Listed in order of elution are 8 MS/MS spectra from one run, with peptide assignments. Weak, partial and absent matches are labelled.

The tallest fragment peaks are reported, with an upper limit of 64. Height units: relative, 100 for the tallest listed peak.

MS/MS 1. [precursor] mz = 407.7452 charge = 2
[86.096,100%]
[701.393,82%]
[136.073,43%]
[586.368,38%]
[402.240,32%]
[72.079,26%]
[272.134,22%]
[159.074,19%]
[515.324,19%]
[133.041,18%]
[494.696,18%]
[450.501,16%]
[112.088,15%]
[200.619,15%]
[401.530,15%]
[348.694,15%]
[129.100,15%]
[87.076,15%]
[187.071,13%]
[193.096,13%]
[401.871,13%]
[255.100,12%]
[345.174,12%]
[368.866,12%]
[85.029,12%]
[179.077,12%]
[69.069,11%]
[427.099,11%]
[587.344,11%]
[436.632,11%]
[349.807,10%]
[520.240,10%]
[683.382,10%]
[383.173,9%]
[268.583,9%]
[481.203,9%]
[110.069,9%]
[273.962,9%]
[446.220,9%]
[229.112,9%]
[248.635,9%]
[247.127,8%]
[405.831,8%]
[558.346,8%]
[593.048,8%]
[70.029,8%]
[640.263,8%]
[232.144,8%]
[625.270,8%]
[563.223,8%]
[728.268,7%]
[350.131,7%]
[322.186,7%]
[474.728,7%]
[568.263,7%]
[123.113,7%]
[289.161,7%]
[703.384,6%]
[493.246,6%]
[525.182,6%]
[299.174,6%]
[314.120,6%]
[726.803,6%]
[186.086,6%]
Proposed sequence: IN(+0.98)ALLNR
Reliability: almost certain
Matched intensity: 34%
Cleavages seen: 5 of 6
Organism: Haloferax mediterranei
Precursor neutral mass: 813.476 Da
Stretches of unproven order: N6-R7
Annotated peaks:
[86.096,100%] (imm L/I)
[701.393,82%] (y6)
[136.073,43%] (?)
[586.368,38%] (y5)
[402.240,32%] (y3)
[72.079,26%] (?)
[272.134,22%] (y2-NH3)
[159.074,19%] (?)
[515.324,19%] (y4)
[133.041,18%] (?)
[494.696,18%] (?)
[450.501,16%] (?)
[112.088,15%] (imm R-NH3)
[200.619,15%] (?)
[401.530,15%] (?)
[348.694,15%] (?)
[129.100,15%] (?)
[87.076,15%] (?)
[187.071,13%] (?)
[193.096,13%] (?)
[401.871,13%] (?)
[255.100,12%] (?)
[345.174,12%] (?)
[368.866,12%] (?)
[85.029,12%] (?)
[179.077,12%] (?)
[69.069,11%] (?)
[427.099,11%] (?)
[587.344,11%] (?)
[436.632,11%] (?)
[349.807,10%] (?)
[520.240,10%] (?)
[683.382,10%] (?)
[383.173,9%] (?)
[268.583,9%] (?)
[481.203,9%] (?)
[110.069,9%] (?)
[273.962,9%] (?)
[446.220,9%] (?)
[229.112,9%] (?)
[248.635,9%] (?)
[247.127,8%] (?)
[405.831,8%] (?)
[558.346,8%] (?)
[593.048,8%] (?)
[70.029,8%] (?)
[640.263,8%] (?)
[232.144,8%] (?)
[625.270,8%] (?)
[563.223,8%] (?)
[728.268,7%] (?)
[350.131,7%] (?)
[322.186,7%] (?)
[474.728,7%] (?)
[568.263,7%] (?)
[123.113,7%] (?)
[289.161,7%] (y2)
[703.384,6%] (?)
[493.246,6%] (?)
[525.182,6%] (?)
[299.174,6%] (?)
[314.120,6%] (?)
[726.803,6%] (?)
[186.086,6%] (?)

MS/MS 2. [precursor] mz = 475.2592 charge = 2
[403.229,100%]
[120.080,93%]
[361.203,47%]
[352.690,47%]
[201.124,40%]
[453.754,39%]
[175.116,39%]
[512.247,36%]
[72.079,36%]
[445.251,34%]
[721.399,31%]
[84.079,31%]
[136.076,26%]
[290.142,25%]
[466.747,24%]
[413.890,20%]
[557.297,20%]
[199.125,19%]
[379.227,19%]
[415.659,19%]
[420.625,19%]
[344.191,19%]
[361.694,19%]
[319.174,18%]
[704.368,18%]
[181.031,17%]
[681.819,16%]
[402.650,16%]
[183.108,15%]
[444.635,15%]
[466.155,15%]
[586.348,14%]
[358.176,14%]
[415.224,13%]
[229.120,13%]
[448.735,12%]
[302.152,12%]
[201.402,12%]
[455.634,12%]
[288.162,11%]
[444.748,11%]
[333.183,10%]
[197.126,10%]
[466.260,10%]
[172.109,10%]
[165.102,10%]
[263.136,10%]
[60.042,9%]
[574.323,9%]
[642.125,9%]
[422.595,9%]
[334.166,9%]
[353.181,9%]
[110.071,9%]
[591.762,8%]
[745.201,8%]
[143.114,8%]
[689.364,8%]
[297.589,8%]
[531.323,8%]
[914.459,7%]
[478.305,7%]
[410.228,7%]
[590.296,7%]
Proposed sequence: EVFK(+43.01)LDR
Reliability: highly likely
Matched intensity: 46%
Cleavages seen: 5 of 6
Organism: Haloferax mediterranei
Precursor neutral mass: 948.504 Da
Stretches of unproven order: E1-V2
Annotated peaks:
[403.229,100%] (y3)
[120.080,93%] (imm F)
[361.203,47%] (y5++)
[352.690,47%] (y5-NH3++)
[201.124,40%] (a2)
[453.754,39%] (?)
[175.116,39%] (y1)
[512.247,36%] (?)
[72.079,36%] (imm V)
[445.251,34%] (?)
[721.399,31%] (y5)
[84.079,31%] (?)
[136.076,26%] (?)
[290.142,25%] (y2)
[466.747,24%] (precursor-NH3++)
[413.890,20%] (?)
[557.297,20%] (y4-NH3)
[199.125,19%] (?)
[379.227,19%] (?)
[415.659,19%] (?)
[420.625,19%] (?)
[344.191,19%] (?)
[361.694,19%] (?)
[319.174,18%] (int(FK(+43.01)))
[704.368,18%] (y5-NH3)
[181.031,17%] (?)
[681.819,16%] (?)
[402.650,16%] (?)
[183.108,15%] (?)
[444.635,15%] (?)
[466.155,15%] (?)
[586.348,14%] (?)
[358.176,14%] (b3-H2O)
[415.224,13%] (?)
[229.120,13%] (b2)
[448.735,12%] (?)
[302.152,12%] (?)
[201.402,12%] (?)
[455.634,12%] (?)
[288.162,11%] (?)
[444.748,11%] (?)
[333.183,10%] (?)
[197.126,10%] (?)
[466.260,10%] (precursor-H2O++)
[172.109,10%] (?)
[165.102,10%] (?)
[263.136,10%] (?)
[60.042,9%] (?)
[574.323,9%] (y4)
[642.125,9%] (?)
[422.595,9%] (?)
[334.166,9%] (?)
[353.181,9%] (?)
[110.071,9%] (?)
[591.762,8%] (?)
[745.201,8%] (?)
[143.114,8%] (?)
[689.364,8%] (?)
[297.589,8%] (?)
[531.323,8%] (?)
[914.459,7%] (?)
[478.305,7%] (?)
[410.228,7%] (?)
[590.296,7%] (?)

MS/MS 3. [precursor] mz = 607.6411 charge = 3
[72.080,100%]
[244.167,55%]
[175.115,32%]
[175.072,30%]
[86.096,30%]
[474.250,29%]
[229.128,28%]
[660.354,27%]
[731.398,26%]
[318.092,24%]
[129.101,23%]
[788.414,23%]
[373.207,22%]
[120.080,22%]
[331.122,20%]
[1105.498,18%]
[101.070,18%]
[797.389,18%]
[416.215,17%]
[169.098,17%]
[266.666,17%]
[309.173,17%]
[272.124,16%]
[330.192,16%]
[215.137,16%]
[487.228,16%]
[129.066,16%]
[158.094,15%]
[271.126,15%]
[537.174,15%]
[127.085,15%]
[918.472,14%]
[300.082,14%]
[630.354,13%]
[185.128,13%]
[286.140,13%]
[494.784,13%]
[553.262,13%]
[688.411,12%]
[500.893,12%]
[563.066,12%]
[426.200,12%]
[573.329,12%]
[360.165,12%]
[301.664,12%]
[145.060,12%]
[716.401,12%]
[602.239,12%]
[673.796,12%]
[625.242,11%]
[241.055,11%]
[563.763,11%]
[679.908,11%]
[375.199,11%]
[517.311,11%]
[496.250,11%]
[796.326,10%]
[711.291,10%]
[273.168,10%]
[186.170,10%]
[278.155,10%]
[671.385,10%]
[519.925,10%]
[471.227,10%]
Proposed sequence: GK(+43.01)FAIGVDSDQSVTEPK
Reliability: more likely than not
Other candidates: (+43.01)-GKFAIGVDSDQSVTEPK [less likely]
Organism: Haloferax mediterranei
Precursor neutral mass: 1819.901 Da
Annotated peaks for the leading candidate:
[72.080,100%] (imm V)
[244.167,55%] (y2)
[175.115,32%] (?)
[175.072,30%] (?)
[86.096,30%] (imm L/I)
[474.250,29%] (y4)
[229.128,28%] (b2)
[660.354,27%] (y6)
[731.398,26%] (?)
[318.092,24%] (int(DSD))
[129.101,23%] (y1-H2O)
[788.414,23%] (y7)
[373.207,22%] (y3)
[120.080,22%] (imm F)
[331.122,20%] (int(SDQ))
[1105.498,18%] (y10)
[101.070,18%] (imm Q)
[797.389,18%] (?)
[416.215,17%] (b8++)
[169.098,17%] (?)
[266.666,17%] (?)
[309.173,17%] (b6++)
[272.124,16%] (int(GVD))
[330.192,16%] (?)
[215.137,16%] (?)
[487.228,16%] (y9-NH3++)
[129.066,16%] (?)
[158.094,15%] (?)
[271.126,15%] (?)
[537.174,15%] (?)
[127.085,15%] (?)
[918.472,14%] (b9)
[300.082,14%] (int(DSD-H2O))
[630.354,13%] (?)
[185.128,13%] (int(AI))
[286.140,13%] (?)
[494.784,13%] (?)
[553.262,13%] (y10++)
[688.411,12%] (a7)
[500.893,12%] (?)
[563.066,12%] (?)
[426.200,12%] (?)
[573.329,12%] (y5)
[360.165,12%] (?)
[301.664,12%] (?)
[145.060,12%] (?)
[716.401,12%] (b7)
[602.239,12%] (?)
[673.796,12%] (?)
[625.242,11%] (?)
[241.055,11%] (?)
[563.763,11%] (?)
[679.908,11%] (?)
[375.199,11%] (?)
[517.311,11%] (?)
[496.250,11%] (?)
[796.326,10%] (?)
[711.291,10%] (?)
[273.168,10%] (?)
[186.170,10%] (?)
[278.155,10%] (y5-H2O++)
[671.385,10%] (?)
[519.925,10%] (?)
[471.227,10%] (?)

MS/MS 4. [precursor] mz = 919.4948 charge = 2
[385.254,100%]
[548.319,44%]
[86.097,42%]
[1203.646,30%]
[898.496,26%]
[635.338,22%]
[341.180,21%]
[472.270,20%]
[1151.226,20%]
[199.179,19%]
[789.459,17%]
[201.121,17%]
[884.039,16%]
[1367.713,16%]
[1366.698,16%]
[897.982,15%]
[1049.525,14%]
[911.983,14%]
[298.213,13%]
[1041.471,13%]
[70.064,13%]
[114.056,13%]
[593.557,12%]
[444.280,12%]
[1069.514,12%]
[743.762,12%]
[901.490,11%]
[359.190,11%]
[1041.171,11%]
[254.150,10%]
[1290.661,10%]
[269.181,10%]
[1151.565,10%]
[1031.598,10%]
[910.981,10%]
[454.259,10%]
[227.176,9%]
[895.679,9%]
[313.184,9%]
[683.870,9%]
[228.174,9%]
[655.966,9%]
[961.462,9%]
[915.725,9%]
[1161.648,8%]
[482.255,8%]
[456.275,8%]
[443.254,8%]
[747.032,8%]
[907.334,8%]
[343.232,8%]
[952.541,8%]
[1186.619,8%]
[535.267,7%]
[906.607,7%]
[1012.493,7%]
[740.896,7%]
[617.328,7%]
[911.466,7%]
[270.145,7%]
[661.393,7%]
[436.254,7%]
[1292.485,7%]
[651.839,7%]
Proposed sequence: LSSAIYGDAK(+43.01)QIYPLR
Reliability: highly likely
Matched intensity: 53%
Cleavages seen: 9 of 15
Organism: Haloferax mediterranei
Precursor neutral mass: 1836.975 Da
Stretches of unproven order: L1-S2, S3-A4, G7-D8, A9-K10, P14-R16
Annotated peaks:
[385.254,100%] (y3)
[548.319,44%] (y4)
[86.097,42%] (imm L/I)
[1203.646,30%] (y10)
[898.496,26%] (?)
[635.338,22%] (b6)
[341.180,21%] (b4-H2O)
[472.270,20%] (b5)
[1151.226,20%] (?)
[199.179,19%] (?)
[789.459,17%] (y6)
[201.121,17%] (b2)
[884.039,16%] (?)
[1367.713,16%] (y11 isotope)
[1366.698,16%] (y11)
[897.982,15%] (?)
[1049.525,14%] (b10)
[911.983,14%] (?)
[298.213,13%] (?)
[1041.471,13%] (?)
[70.064,13%] (imm P)
[114.056,13%] (?)
[593.557,12%] (?)
[444.280,12%] (a5)
[1069.514,12%] (?)
[743.762,12%] (?)
[901.490,11%] (?)
[359.190,11%] (b4)
[1041.171,11%] (?)
[254.150,10%] (?)
[1290.661,10%] (b12)
[269.181,10%] (?)
[1151.565,10%] (?)
[1031.598,10%] (y8)
[910.981,10%] (precursor-NH3++)
[454.259,10%] (b5-H2O)
[227.176,9%] (?)
[895.679,9%] (?)
[313.184,9%] (?)
[683.870,9%] (y11++)
[228.174,9%] (?)
[655.966,9%] (?)
[961.462,9%] (?)
[915.725,9%] (?)
[1161.648,8%] (?)
[482.255,8%] (?)
[456.275,8%] (?)
[443.254,8%] (?)
[747.032,8%] (?)
[907.334,8%] (?)
[343.232,8%] (?)
[952.541,8%] (?)
[1186.619,8%] (y10-NH3)
[535.267,7%] (?)
[906.607,7%] (?)
[1012.493,7%] (?)
[740.896,7%] (?)
[617.328,7%] (b6-H2O)
[911.466,7%] (?)
[270.145,7%] (b3-H2O)
[661.393,7%] (y5)
[436.254,7%] (?)
[1292.485,7%] (?)
[651.839,7%] (?)

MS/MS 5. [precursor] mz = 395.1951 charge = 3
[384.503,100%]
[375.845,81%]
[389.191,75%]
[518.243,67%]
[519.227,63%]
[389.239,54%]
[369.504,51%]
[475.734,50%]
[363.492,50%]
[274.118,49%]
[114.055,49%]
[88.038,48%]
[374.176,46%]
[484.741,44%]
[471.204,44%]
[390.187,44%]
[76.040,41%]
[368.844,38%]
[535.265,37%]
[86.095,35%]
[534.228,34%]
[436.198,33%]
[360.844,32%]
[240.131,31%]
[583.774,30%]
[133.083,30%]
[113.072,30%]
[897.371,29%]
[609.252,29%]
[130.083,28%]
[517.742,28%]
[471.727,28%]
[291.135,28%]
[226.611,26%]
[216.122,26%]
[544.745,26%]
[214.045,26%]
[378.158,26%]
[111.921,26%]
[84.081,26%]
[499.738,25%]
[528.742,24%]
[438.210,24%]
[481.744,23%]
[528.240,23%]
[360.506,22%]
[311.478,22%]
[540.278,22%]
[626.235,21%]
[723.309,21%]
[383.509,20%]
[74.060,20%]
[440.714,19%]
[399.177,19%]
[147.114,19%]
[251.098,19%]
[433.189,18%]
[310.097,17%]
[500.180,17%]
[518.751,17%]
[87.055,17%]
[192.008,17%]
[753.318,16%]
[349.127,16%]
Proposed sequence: no confident match
Precursor neutral mass: 1182.563 Da

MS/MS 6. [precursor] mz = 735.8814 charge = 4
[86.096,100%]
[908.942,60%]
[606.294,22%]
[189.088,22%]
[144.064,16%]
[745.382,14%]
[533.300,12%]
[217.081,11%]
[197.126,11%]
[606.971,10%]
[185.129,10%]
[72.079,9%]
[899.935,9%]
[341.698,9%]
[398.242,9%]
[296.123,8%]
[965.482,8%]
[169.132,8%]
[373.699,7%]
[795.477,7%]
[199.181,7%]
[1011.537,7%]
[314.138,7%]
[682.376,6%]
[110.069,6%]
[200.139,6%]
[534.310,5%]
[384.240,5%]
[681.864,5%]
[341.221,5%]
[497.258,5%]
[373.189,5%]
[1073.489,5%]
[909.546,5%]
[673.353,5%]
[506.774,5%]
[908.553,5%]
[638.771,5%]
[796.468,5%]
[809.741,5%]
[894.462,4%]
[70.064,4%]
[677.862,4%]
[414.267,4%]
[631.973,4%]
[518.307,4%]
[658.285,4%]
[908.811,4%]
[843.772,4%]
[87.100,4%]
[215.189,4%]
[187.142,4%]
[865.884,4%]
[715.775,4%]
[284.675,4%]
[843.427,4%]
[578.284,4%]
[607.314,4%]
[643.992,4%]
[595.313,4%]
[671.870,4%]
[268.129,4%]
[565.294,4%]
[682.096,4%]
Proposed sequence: DTPVTVK(+43.01)NLIPTGLHGHGWEPDASVTR
Reliability: less likely
Precursor neutral mass: 2939.496 Da
Annotated peaks:
[86.096,100%] (imm L/I)
[908.942,60%] (y17++)
[606.294,22%] (y17+++)
[189.088,22%] (a2)
[144.064,16%] (?)
[745.382,14%] (y7)
[533.300,12%] (y5)
[217.081,11%] (b2)
[197.126,11%] (int(PV))
[606.971,10%] (?)
[185.129,10%] (?)
[72.079,9%] (imm V)
[899.935,9%] (y17-H2O++)
[341.698,9%] (?)
[398.242,9%] (?)
[296.123,8%] (b3-H2O)
[965.482,8%] (y18++)
[169.132,8%] (int(PV-CO))
[373.699,7%] (?)
[795.477,7%] (?)
[199.181,7%] (?)
[1011.537,7%] (b9)
[314.138,7%] (b3)
[682.376,6%] (?)
[110.069,6%] (imm H)
[200.139,6%] (?)
[534.310,5%] (?)
[384.240,5%] (?)
[681.864,5%] (b13-NH3++)
[341.221,5%] (?)
[497.258,5%] (?)
[373.189,5%] (y7++)
[1073.489,5%] (?)
[909.546,5%] (?)
[673.353,5%] (?)
[506.774,5%] (?)
[908.553,5%] (?)
[638.771,5%] (?)
[796.468,5%] (?)
[809.741,5%] (y22+++)
[894.462,4%] (?)
[70.064,4%] (imm P)
[677.862,4%] (?)
[414.267,4%] (?)
[631.973,4%] (?)
[518.307,4%] (?)
[658.285,4%] (?)
[908.811,4%] (y25+++)
[843.772,4%] (?)
[87.100,4%] (imm L/I isotope)
[215.189,4%] (?)
[187.142,4%] (?)
[865.884,4%] (?)
[715.775,4%] (?)
[284.675,4%] (?)
[843.427,4%] (y23+++)
[578.284,4%] (?)
[607.314,4%] (?)
[643.992,4%] (y18+++)
[595.313,4%] (b6-H2O)
[671.870,4%] (?)
[268.129,4%] (?)
[565.294,4%] (?)
[682.096,4%] (?)

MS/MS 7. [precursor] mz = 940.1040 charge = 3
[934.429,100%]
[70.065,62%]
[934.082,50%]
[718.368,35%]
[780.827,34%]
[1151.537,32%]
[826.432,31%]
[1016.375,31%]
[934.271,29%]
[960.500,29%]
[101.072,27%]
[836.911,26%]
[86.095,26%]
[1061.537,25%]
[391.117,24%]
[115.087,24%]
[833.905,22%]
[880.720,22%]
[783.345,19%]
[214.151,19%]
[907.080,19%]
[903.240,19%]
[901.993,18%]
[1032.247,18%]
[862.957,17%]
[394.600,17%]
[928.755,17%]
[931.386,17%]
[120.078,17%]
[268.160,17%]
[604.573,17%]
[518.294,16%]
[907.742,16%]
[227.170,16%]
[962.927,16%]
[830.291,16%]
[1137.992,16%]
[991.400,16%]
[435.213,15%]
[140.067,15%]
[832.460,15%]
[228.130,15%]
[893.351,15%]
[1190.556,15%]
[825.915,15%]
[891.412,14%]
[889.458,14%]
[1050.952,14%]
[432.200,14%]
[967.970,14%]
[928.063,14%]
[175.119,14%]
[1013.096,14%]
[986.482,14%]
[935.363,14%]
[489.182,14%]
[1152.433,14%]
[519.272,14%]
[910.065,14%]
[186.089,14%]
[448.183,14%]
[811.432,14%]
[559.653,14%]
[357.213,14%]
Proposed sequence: QGAEMSDQWLPLDTYTELAQTDGVK with a sodium ion in place of a proton (+21.982 Da) (unlocalised)
Reliability: about even
Precursor neutral mass: 2817.290 Da
Annotated peaks:
[934.429,100%] (precursor-NH3+++)
[70.065,62%] (imm P)
[934.082,50%] (precursor-H2O+++)
[718.368,35%] (y7)
[780.827,34%] (?)
[1151.537,32%] (y20++)
[826.432,31%] (?)
[1016.375,31%] (b9-NH3)
[934.271,29%] (?)
[960.500,29%] (y9)
[101.072,27%] (a1)
[836.911,26%] (y15++)
[86.095,26%] (imm L/I)
[1061.537,25%] (y10)
[391.117,24%] (?)
[115.087,24%] (?)
[833.905,22%] (?)
[880.720,22%] (?)
[783.345,19%] (?)
[214.151,19%] (?)
[907.080,19%] (?)
[903.240,19%] (?)
[901.993,18%] (?)
[1032.247,18%] (?)
[862.957,17%] (?)
[394.600,17%] (?)
[928.755,17%] (?)
[931.386,17%] (?)
[120.078,17%] (?)
[268.160,17%] (?)
[604.573,17%] (?)
[518.294,16%] (?)
[907.742,16%] (?)
[227.170,16%] (?)
[962.927,16%] (?)
[830.291,16%] (b8-NH3)
[1137.992,16%] (?)
[991.400,16%] (?)
[435.213,15%] (?)
[140.067,15%] (?)
[832.460,15%] (?)
[228.130,15%] (?)
[893.351,15%] (?)
[1190.556,15%] (?)
[825.915,15%] (?)
[891.412,14%] (?)
[889.458,14%] (?)
[1050.952,14%] (?)
[432.200,14%] (?)
[967.970,14%] (?)
[928.063,14%] (?)
[175.119,14%] (?)
[1013.096,14%] (?)
[986.482,14%] (y17++)
[935.363,14%] (?)
[489.182,14%] (?)
[1152.433,14%] (?)
[519.272,14%] (y5)
[910.065,14%] (?)
[186.089,14%] (b2)
[448.183,14%] (?)
[811.432,14%] (?)
[559.653,14%] (?)
[357.213,14%] (?)

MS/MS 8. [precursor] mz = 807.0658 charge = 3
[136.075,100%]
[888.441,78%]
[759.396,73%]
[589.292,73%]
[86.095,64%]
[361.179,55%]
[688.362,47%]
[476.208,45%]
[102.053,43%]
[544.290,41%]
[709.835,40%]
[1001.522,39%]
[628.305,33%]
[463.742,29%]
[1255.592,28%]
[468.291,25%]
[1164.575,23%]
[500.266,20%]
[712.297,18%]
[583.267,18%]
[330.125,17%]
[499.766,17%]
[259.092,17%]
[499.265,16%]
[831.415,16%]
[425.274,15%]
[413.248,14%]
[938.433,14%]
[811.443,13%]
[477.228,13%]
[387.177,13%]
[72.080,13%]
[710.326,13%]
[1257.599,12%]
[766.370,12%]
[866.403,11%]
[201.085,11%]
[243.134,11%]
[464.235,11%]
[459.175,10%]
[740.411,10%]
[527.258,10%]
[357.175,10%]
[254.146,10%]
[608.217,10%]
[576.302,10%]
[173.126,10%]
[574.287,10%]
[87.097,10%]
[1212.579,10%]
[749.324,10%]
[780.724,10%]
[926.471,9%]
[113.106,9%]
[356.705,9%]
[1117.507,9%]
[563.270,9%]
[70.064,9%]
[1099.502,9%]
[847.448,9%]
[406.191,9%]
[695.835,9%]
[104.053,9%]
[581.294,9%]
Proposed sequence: (+43.01)-AIKGMPVADAEEYLEAVIDGER
Reliability: more likely than not
Other candidates: AIK(+43.01)GMPVADAEEYLEAVIDGER [less likely]
Precursor neutral mass: 2418.176 Da
Annotated peaks for the leading candidate:
[136.075,100%] (imm Y)
[888.441,78%] (y8)
[759.396,73%] (y7)
[589.292,73%] (y5)
[86.095,64%] (imm L/I)
[361.179,55%] (y3)
[688.362,47%] (y6)
[476.208,45%] (y4)
[102.053,43%] (imm E)
[544.290,41%] (b5)
[709.835,40%] (b13++)
[1001.522,39%] (y9)
[628.305,33%] (b12++)
[463.742,29%] (b9++)
[1255.592,28%] (b12)
[468.291,25%] (?)
[1164.575,23%] (y10)
[500.266,20%] (b10++ 2nd isotope)
[712.297,18%] (?)
[583.267,18%] (int(PVADAE))
[330.125,17%] (?)
[499.766,17%] (b10++ isotope)
[259.092,17%] (int(EE))
[499.265,16%] (b10++)
[831.415,16%] (?)
[425.274,15%] (?)
[413.248,14%] (b4)
[938.433,14%] (?)
[811.443,13%] (b8)
[477.228,13%] (?)
[387.177,13%] (?)
[72.080,13%] (imm V)
[710.326,13%] (?)
[1257.599,12%] (?)
[766.370,12%] (b14++)
[866.403,11%] (b16++)
[201.085,11%] (int(AE))
[243.134,11%] (int(LE))
[464.235,11%] (?)
[459.175,10%] (y4-NH3)
[740.411,10%] (b7)
[527.258,10%] (b5-NH3)
[357.175,10%] (int(VADA))
[254.146,10%] (?)
[608.217,10%] (?)
[576.302,10%] (?)
[173.126,10%] (?)
[574.287,10%] (y10-NH3++)
[87.097,10%] (imm L/I isotope)
[1212.579,10%] (?)
[749.324,10%] (?)
[780.724,10%] (?)
[926.471,9%] (b9)
[113.106,9%] (?)
[356.705,9%] (?)
[1117.507,9%] (?)
[563.270,9%] (?)
[70.064,9%] (imm P)
[1099.502,9%] (?)
[847.448,9%] (?)
[406.191,9%] (?)
[695.835,9%] (?)
[104.053,9%] (imm M)
[581.294,9%] (?)

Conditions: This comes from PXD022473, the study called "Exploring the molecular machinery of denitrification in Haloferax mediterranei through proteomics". Source species: Haloferax mediterranei ATCC 33500. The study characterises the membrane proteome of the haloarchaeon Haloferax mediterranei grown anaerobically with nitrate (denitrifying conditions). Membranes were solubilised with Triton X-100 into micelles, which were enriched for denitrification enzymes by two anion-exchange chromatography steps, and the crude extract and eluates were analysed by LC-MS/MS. Sample details: strain: R-4 (ATCC 33500); material: membrane fraction (detergent micelles); genotype: wild type; treatment: anaerobic with 50 mM nitrate (denitrifying); time: 6 days anaerobic incubation; medium: 20% salt water with 0.5% yeast extract; extract: Triton X-100 solubilised membrane proteins; method: reversed-phase peptide LC, positive ESI QTOF, Auto MS/MS. Proteins were subjected to digestion with trypsin. Spectra were acquired by CID fragmentation.